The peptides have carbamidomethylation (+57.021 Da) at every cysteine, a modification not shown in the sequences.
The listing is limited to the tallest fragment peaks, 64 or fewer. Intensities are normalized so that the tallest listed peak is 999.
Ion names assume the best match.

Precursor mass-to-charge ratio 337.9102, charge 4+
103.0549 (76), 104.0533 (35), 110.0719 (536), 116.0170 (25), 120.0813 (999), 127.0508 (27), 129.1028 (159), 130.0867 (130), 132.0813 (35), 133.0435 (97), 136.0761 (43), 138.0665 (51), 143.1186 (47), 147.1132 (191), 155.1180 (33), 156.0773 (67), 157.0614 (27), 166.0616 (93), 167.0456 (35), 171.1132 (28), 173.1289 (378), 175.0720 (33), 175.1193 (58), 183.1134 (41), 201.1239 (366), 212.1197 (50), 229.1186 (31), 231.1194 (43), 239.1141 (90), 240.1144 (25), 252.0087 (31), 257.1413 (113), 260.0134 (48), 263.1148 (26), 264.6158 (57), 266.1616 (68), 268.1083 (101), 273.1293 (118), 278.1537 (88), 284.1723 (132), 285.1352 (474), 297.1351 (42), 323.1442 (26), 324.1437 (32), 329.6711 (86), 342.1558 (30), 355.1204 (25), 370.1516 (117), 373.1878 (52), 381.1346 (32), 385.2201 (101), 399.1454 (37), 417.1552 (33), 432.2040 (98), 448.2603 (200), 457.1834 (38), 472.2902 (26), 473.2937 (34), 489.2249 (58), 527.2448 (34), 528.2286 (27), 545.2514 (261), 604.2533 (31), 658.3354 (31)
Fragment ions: 147.1132 y1 +K | 284.1723 y2 +H | 385.2201 y3 +T | 545.2514 y4 +C | 273.1293 y4++ | 658.3354 y5 +L | 329.6711 y5++ | 373.1878 y6++ +S | 285.1352 b2 +FH | 432.2040 b3 +F | 489.2249 b4 +G | 604.2533 b5 +D | 129.1028 y1-H2O | 130.0867 y1-NH3 | 266.1616 y2-H2O | 527.2448 y4-H2O | 528.2286 y4-NH3 | 264.6158 y4-NH3++ | 257.1413 a2 | 173.1289 int. SL-CO | 183.1134 int. SL-H2O | 201.1239 int. SL | 239.1141 int. TH | 342.1558 int. HFG | 381.1346 int. CTH-H2O | 399.1454 int. CTH | 457.1834 int. HFGD | 110.0719 immonium H | 120.0813 immonium F | 133.0435 immonium C(cam)
Call: FHFGDSLCTHK
Assignment confidence: secure
Other possibilities: nothing close
Mods: only the fixed ones | Molecular formula: C60H85N17O17S | Calculated mass: 1347.6030 Da | Backbone bonds with an ion: 9 of 10 | Protein match: Mitochondrial-processing peptidase subunit beta (PMPCB, O75439) | Organism: Homo sapiens

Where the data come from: Source species: Homo sapiens. Conditions of this sample: material: cell line; strain: TOV112D. Protease used: trypsin. Precursors were fragmented using HCD.